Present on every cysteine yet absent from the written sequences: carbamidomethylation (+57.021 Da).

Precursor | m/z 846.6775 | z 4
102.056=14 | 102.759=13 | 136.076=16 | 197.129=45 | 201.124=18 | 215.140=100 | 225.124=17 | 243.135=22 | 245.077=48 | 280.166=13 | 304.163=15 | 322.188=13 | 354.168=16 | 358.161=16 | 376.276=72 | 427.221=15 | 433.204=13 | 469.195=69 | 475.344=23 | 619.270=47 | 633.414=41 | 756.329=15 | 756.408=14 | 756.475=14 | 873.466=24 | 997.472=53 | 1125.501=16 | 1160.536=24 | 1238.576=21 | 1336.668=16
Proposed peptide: ELEDLLSPLEELVKEQSGTIYLQHADEER 90%
Theoretical neutral mass: 3382.6780 Da
Intensity explained: 61%
Backbone bonds with an ion: 7 of 28
Protein: Nuclear pore glycoprotein p62 (NUP62, P37198)
Taxon: Homo sapiens
Measured neutral mass: 3382.681 Da
Interpreted peaks: 215.14 = a2, 469.20 = b4-H2O, 997.47 = y8, 245.08 = int(ED), 619.27 = y5, 1160.54 = y9, 243.14 = b2, 201.12 = int(LS), 225.12 = b2-H2O, 354.17 = b3-H2O, 358.16 = int(LED), 136.08 = immonium Y, 756.33 = y6, 427.22 = int(SPLE), 304.16 = y2, 102.06 = a1, 433.20 = y3

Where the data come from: Conditions of this sample: material: SDS-PAGE gel band of immunoprecipitate; treatment: immunoprecipitation with monoclonal antibody; extract: antibody pull-down, in-gel digest. The peptides come from proteins digested with trypsin. Ions fragmented via HCD.